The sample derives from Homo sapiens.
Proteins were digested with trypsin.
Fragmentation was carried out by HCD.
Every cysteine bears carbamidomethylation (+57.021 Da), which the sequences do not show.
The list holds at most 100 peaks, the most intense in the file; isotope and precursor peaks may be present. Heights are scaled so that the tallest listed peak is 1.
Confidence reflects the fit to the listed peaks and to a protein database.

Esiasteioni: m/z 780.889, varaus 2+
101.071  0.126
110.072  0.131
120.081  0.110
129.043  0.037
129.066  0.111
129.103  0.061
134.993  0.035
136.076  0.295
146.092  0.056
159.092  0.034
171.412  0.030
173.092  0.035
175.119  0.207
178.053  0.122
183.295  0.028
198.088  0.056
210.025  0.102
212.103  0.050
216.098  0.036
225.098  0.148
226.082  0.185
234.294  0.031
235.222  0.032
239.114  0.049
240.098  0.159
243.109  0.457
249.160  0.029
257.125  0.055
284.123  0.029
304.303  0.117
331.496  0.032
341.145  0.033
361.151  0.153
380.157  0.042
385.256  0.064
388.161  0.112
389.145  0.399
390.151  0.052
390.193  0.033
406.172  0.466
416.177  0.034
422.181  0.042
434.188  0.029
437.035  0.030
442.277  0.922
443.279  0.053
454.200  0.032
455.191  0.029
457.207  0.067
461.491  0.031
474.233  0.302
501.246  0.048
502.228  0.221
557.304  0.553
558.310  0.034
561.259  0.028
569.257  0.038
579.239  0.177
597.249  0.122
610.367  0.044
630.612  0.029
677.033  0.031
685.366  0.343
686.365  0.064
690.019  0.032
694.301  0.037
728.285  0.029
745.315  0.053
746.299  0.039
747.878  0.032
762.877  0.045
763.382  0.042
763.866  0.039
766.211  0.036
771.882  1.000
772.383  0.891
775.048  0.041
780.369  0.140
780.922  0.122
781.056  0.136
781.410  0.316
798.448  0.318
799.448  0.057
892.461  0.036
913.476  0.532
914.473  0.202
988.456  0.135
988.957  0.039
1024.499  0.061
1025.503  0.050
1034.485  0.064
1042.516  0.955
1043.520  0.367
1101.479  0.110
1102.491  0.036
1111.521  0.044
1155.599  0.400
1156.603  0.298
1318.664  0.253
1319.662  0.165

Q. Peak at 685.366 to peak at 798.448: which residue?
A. The step is 113.082; leucine or isoleucine (L/I) has residue mass 113.084 and matches it.

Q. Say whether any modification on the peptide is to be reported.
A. Yes, specifically deamidation on N9.

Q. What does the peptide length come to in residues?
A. Its length is 13 residues.

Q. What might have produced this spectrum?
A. QNYIEDLQN(+0.98)GPIR
Reliability: 99%
Close rivals: none

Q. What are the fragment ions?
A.
a1 101.071
imm Y 136.076
y1 175.119
b2-H2O 225.098
b2-NH3 226.082
b2 243.109
y3 385.256
b3-H2O 388.161
b3-NH3 389.145
b3-NH3 iso1 390.151
b3 406.172
y4 442.277
y4 iso1 443.279
b4-H2O 501.246
b4-NH3 502.228
y5 557.304
y5 iso1 558.310
y6 685.366
y6 iso1 686.365
b6-H2O 745.315
b6-NH3 746.299
parent-H2O^2 771.882
parent-H2O^2 iso1 772.383
y7 798.448
y7 iso1 799.448
y8 913.476
y8 iso1 914.473
y9-H2O 1024.499
y9-H2O iso1 1025.503
y9 1042.516
y9 iso1 1043.520
b9-H2O 1101.479
b9-H2O iso1 1102.491
y10 1155.599
y10 iso1 1156.603
y11 1318.664
y11 iso1 1319.662

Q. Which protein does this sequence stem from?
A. RNA/RNP complex-1-interacting phosphatase (DUSP11, O75319), residues 193 to 205.